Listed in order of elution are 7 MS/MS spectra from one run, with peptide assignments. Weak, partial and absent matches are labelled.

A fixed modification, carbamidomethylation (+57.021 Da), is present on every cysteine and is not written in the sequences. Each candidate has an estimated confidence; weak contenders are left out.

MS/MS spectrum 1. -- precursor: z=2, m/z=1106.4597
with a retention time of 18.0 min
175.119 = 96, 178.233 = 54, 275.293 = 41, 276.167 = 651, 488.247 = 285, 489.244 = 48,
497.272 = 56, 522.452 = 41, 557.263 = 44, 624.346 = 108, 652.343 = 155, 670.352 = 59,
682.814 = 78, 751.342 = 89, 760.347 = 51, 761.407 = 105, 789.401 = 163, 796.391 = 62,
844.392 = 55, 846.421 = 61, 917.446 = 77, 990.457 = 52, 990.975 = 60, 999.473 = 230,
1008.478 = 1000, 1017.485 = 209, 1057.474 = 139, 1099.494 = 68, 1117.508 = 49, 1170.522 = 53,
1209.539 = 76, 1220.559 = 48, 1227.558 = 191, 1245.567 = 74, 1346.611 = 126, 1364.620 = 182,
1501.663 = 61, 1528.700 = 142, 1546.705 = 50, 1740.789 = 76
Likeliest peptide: LSQSVHHGASSEGS(ph)LS(ph)PDTR
Reliability: likely, 80%
Not ruled out: LSQSVHHGASS(ph)EGSLS(ph)PDTR (unlikely, 10%); LSQSVHHGAS(ph)SEGSLS(ph)PDTR (unlikely, 5%)
Source protein: Actin-binding protein WASF3 (Wasf3, Q8VHI6)
Neutral mass: 2210.905 Da
What each peak is under the best match:
175.119	y1
276.167	y2
488.247	y4
497.272	b5-H2O
557.263	y5-H3PO4
624.346	a6
652.343	b6
670.352	y6-H3PO4
761.407	a7
789.401	b7
846.421	b8
1057.474	precursor-H3PO4^2
1220.559	b12
1346.611	b14-H3PO4

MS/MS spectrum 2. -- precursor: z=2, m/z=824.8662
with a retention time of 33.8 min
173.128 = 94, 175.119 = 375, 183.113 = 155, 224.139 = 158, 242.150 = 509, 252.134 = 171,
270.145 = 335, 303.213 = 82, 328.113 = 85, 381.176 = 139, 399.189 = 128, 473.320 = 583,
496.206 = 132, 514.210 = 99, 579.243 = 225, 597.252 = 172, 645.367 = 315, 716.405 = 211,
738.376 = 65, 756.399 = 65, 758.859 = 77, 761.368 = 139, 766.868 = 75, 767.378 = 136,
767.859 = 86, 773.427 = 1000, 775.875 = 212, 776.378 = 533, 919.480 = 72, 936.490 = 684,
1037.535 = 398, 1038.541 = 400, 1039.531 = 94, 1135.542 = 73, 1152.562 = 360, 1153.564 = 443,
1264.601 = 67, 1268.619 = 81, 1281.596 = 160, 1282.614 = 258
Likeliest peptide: S(ph)SLEDTYGAGDGLKR
Reliability: possible, 50%
Not ruled out: SS(ph)LEDTYGAGDGLKR (possible, 50%)
Source protein: IQ motif and SEC7 domain-containing protein 2 (Iqsec2, Q5DU25)
Neutral mass: 1647.718 Da
What each peak is under the best match:
175.119	y1
270.145	b3-H3PO4
303.213	y2
399.189	b4-H3PO4
473.320	y4
514.210	b5-H3PO4
645.367	y6
716.405	y7
756.399	y8-NH3
773.427	y8
775.875	precursor-H3PO4^2
936.490	y9
1037.535	y10
1038.541	y10 M+1
1135.542	y11-NH3
1152.562	y11
1153.564	y11 M+1
1281.596	y12

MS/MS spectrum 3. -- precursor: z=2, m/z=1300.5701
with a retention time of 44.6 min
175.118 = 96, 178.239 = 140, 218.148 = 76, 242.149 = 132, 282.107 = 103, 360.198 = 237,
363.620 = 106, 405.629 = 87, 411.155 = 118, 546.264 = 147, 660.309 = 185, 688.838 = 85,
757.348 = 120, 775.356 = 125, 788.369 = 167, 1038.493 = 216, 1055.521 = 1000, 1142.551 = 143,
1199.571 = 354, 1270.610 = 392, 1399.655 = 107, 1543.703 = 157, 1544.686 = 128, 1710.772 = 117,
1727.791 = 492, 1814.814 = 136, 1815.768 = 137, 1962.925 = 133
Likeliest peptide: LQS(ph)TEFSPSGSEAGSPGLQNGEGQR
Reliability: possible, 50%
Not ruled out: LQST(ph)EFSPSGSEAGSPGLQNGEGQR (unlikely, 25%); LQSTEFS(ph)PSGSEAGSPGLQNGEGQR (unlikely, 20%)
Source protein: Dematin (Dmtn, Q9WV69)
Neutral mass: 2599.126 Da
What each peak is under the best match:
175.118	y1
242.149	b2
360.198	y3
546.264	y5
660.309	y6
775.356	b7-H3PO4
788.369	y7
1038.493	y10-NH3
1055.521	y10
1142.551	y11
1199.571	y12
1270.610	y13
1399.655	y14
1543.703	y16
1544.686	b16-H3PO4
1710.772	y18-NH3
1727.791	y18
1814.814	y19

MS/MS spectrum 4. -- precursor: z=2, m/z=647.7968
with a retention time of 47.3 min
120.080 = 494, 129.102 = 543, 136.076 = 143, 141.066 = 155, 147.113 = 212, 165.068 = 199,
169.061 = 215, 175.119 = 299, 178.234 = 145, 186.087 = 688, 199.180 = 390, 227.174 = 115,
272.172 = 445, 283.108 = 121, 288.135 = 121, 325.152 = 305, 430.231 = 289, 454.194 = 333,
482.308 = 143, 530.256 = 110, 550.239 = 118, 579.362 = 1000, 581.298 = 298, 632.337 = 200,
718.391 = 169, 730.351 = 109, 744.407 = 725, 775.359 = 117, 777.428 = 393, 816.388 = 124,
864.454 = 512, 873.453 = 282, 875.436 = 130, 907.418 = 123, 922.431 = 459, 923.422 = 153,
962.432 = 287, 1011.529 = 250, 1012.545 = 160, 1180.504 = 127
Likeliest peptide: ANFSES(ph)PPLPR
Reliability: probable, 95%
Modifications: phosphorylation on S6
Formula: C54H84N15O20P
Matched intensity: 42%
Cleavages seen: 6 of 10
Source protein: Proline rich 36 (Prr36, E9PV26)
Neutral mass: 1293.579 Da
What each peak is:
120.080	Imm-F
169.061	b2-NH3
175.119	y1
186.087	b2
272.172	y2
482.308	y4
579.362	y5
777.428	y7-H3PO4
864.454	y8-H3PO4
962.432	y8
1011.529	y9-H3PO4

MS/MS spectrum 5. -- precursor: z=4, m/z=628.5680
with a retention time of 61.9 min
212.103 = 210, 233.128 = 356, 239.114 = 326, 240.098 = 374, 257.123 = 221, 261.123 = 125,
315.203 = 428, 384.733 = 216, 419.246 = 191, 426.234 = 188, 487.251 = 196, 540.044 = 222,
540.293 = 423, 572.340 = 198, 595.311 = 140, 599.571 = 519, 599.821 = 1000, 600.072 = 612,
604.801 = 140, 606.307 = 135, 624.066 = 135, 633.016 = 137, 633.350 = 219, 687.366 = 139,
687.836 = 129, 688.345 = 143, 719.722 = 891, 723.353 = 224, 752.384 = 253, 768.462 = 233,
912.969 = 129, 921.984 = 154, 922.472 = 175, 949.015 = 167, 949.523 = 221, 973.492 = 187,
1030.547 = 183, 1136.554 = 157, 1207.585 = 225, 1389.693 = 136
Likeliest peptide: QQPYQMRPS(ph)LYALSPVKEPAK
Reliability: likely, 65%
Not ruled out: QQPYQMRPSLYALS(ph)PVKEPAK (unlikely, 25%)
Source protein: Synaptopodin (Synpo, Q8CC35)
Neutral mass: 2510.243 Da
What each peak is under the best match:
239.114	b2-H2O
240.098	b2-NH3
257.123	b2
315.203	y3
384.733	y7^2
419.246	y8-H2O^2
426.234	y4-H2O
572.340	y5
606.307	b10-H3PO4^2
624.066	precursor-H2O^4
687.836	b11-H3PO4^2
723.353	b12-H3PO4^2
752.384	y19^3
768.462	y7
949.015	y17-H3PO4^2
949.523	y17-H3PO4^2 M+1
1030.547	y18-H3PO4^2

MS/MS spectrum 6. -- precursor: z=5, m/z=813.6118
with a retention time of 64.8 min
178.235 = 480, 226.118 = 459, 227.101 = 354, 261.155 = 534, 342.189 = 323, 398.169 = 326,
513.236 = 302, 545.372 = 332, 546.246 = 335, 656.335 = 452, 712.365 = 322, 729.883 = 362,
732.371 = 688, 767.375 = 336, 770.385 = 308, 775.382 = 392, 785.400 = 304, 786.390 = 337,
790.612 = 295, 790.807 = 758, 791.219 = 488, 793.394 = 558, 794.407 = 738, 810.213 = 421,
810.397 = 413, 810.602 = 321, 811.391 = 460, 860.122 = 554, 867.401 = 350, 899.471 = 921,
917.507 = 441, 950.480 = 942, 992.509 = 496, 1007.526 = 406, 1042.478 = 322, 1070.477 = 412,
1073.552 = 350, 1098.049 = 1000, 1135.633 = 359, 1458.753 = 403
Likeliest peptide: QGRPSPTSPVKPSS(ph)PASKPDGQPELPLTDREMEILNK
Reliability: possible, 60%
Not ruled out: QGRPSPTSPVKPS(ph)SPASKPDGQPELPLTDREMEILNK (unlikely, 15%); QGRPSPTSPVKPSSPAS(ph)KPDGQPELPLTDREMEILNK (unlikely, 10%)
Source protein: CRK SH3-binding GNRP (Rapgef1, Q3UHC1)
Neutral mass: 4063.023 Da
What each peak is under the best match:
226.118	int. QP
227.101	int. PE
261.155	y2
342.189	b3
398.169	int. PDGQ
656.335	b19^3
712.365	int. PLTDRE
729.883	y12^2
732.371	y19^3
793.394	b8-H2O
810.213	precursor-NH3^5
811.391	b8
860.122	y23^3
899.471	y15^2
992.509	b20-H3PO4^2
1007.526	b10
1098.049	y19^2
1135.633	b11
1458.753	y12

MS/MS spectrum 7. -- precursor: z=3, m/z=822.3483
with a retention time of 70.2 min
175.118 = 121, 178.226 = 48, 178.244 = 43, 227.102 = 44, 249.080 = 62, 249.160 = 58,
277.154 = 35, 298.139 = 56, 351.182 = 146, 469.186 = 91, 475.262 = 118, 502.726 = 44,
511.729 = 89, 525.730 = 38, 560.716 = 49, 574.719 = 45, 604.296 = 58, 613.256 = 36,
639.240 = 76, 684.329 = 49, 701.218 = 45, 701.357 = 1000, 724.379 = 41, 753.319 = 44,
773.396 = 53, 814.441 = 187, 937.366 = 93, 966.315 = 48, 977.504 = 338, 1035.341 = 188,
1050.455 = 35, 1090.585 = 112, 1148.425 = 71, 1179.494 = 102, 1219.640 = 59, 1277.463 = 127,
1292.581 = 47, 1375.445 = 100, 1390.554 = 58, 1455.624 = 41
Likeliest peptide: HSSATES(ph)ADS(ph)IEIYIPEAQTR
Reliability: possible, 50%
Not ruled out: HS(ph)SATESADS(ph)IEIYIPEAQTR (unlikely, 20%); HSS(ph)ATESADS(ph)IEIYIPEAQTR (unlikely, 15%); HSSAT(ph)ESADS(ph)IEIYIPEAQTR (unlikely, 10%)
Source protein: Disks large-associated protein 3 (Dlgap3, Q6PFD5)
Neutral mass: 2464.023 Da
What each peak is under the best match:
175.118	y1
227.102	int. PE
249.160	int. IY-CO
277.154	int. IY
298.139	int. PEA
351.182	y6^2
475.262	y4
574.719	b11-H3PO4^2
613.256	b6
639.240	b12-H3PO4^2
684.329	y6-NH3
701.357	y6
753.319	b8-H3PO4
814.441	y7
966.315	b9
977.504	y8
1035.341	b10-H3PO4
1090.585	y9
1148.425	b11-H3PO4
1219.640	y10
1277.463	b12-H3PO4
1375.445	b12
1390.554	b13-H3PO4

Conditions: The sample was taken from Mus musculus. Digestion: trypsin. Fragmentation was carried out by HCD, with Orbitrap Fusion Lumos as the instrument.